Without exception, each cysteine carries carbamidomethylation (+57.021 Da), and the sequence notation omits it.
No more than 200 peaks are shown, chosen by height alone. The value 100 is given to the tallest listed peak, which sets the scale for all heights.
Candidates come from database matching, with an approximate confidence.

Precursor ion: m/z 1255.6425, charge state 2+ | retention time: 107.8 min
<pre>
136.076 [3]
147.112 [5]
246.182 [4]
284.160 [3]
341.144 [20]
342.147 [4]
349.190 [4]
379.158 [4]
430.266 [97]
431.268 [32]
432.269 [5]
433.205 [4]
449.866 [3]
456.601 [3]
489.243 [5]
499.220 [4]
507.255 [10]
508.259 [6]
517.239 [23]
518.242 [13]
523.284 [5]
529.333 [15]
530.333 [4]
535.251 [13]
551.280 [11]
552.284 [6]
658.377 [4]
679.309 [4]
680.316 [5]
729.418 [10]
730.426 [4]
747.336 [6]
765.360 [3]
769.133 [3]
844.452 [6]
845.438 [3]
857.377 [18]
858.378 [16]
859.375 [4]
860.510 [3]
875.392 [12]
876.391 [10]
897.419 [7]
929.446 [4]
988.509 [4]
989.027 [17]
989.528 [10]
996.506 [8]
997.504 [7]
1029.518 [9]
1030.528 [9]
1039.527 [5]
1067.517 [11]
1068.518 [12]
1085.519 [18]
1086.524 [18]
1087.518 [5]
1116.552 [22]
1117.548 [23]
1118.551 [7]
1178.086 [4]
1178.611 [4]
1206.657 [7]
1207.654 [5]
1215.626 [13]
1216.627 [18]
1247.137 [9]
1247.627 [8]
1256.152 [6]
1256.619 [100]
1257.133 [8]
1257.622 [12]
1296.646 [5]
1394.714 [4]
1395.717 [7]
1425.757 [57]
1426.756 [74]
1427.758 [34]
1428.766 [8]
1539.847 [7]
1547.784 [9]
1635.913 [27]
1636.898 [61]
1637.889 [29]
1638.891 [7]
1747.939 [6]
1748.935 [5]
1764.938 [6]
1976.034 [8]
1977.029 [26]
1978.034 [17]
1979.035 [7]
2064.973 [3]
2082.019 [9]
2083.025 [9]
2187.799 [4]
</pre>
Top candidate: GVGYGTPDQPLPIVSGQDAEVPSVK, 0.99
Molecular formula: C111H176N28O38; Mass error: +0.2 ppm; Share of listed intensity explained: 61%; Bonds covered: 14 of 24; Measured neutral mass: 2509.270 Da
Peak assignments: 136.076: immonium Y; 147.112: y1; 246.182: y2; 284.160: int VPS; 341.144: int PDQ; 342.147: int PDQ 13C; 430.266: y4; 431.268: y4 13C; 432.269: y4 13C2; 507.255: a6; 508.259: a6 13C; 517.239: b6-H2O; 518.242: b6-H2O 13C; 529.333: y5; 530.333: y5 13C; 535.251: b6; 551.280: int PDQPL; 552.284: int PDQPL 13C; 658.377: y6; 729.418: y7; 730.426: y7 13C; 747.336: b8; 844.452: y8; 857.377: b9-H2O; 858.378: b9-H2O 13C; 859.375: b9-H2O 13C2; 875.392: b9; 876.391: b9 13C; 988.509: y19(2+); 1029.518: y10; 1030.528: y10 13C; 1067.517: b11-H2O; 1068.518: b11-NH3; 1085.519: b11; 1086.524: b11 13C; 1087.518: b11 13C2; 1116.552: y11; 1117.548: y11 13C; 1118.551: y11 13C2; 1215.626: y12; 1216.627: y12 13C; 1247.137: p-NH3(2+); 1394.714: b14; 1425.757: y14; 1426.756: y14 13C; 1427.758: y14 13C2; 1428.766: y14 13C3; 1635.913: y16; 1976.034: y19

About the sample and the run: Digestion protease: trypsin. The measurements used Orbitrap Exploris 480 as the mass spectrometer and HCD for fragmentation.